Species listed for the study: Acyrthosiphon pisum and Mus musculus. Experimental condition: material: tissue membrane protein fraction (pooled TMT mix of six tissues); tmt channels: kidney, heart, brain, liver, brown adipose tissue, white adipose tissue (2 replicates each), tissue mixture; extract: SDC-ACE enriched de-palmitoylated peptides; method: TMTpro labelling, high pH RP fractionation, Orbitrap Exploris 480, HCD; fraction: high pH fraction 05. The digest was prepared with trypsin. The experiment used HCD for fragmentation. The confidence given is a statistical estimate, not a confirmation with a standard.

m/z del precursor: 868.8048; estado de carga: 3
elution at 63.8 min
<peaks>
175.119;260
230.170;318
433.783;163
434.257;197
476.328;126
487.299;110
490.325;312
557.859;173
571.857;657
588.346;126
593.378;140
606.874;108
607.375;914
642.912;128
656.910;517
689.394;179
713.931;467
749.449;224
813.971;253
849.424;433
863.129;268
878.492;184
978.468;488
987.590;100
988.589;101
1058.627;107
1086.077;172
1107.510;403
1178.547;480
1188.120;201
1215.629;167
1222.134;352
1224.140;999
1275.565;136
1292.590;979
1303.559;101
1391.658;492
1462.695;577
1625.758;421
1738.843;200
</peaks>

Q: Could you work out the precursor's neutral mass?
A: The value is 2603.393 Da, the product of (m/z − 1.00728) and 3.

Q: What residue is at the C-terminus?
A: Arginine, i.e. R.

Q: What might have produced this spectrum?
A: {"(+304.21)-EK(+304.21)LYAVNAEEC(+57.02)TTLQAR": "99%"}

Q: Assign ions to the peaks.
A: 175.12 [y1], 433.78 [b2++], 434.26 [b1], 487.30 [y4], 490.33 [b3++], 571.86 [b4++], 588.35 [y5], 607.38 [b5++], 656.91 [b6++], 689.39 [y6], 713.93 [b7++], 749.45 [b8++], 813.97 [b9++], 849.42 [y7], 863.13 [p-NH3+++], 878.49 [b10++], 978.47 [y8], 1086.08 [y16++], 1107.51 [y9], 1178.55 [y10], 1275.57 [y11-NH3], 1292.59 [y11], 1391.66 [y12], 1462.70 [y13], 1625.76 [y14], 1738.84 [y15]

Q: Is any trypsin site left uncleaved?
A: n = 1; after K2.